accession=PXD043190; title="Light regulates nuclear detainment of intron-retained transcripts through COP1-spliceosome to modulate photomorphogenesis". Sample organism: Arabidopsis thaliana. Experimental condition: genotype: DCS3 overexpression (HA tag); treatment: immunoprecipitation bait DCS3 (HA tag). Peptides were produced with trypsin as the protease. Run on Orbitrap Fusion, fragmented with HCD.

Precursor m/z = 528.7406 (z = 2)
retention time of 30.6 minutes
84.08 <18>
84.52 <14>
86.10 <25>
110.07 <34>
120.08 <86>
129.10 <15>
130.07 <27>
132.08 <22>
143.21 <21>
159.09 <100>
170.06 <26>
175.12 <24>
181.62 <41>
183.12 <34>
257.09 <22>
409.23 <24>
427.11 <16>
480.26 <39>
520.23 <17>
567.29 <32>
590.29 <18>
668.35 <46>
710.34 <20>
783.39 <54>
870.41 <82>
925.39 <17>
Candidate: WSDTSAYAR
Probability correct: 99%
Mods: none | Formula: C46H65N13O16 | Precursor mass error: -0.5 ppm | Intensity explained: 42% | Order taken from the database: S2-D3, Y7-A8
Explained peaks:
m/z 159.09: W immonium
m/z 870.41: y8
m/z 668.35: y6
m/z 480.26: y4
m/z 567.29: y5
m/z 175.12: y1
m/z 409.23: y3
m/z 520.23: precursor-NH3++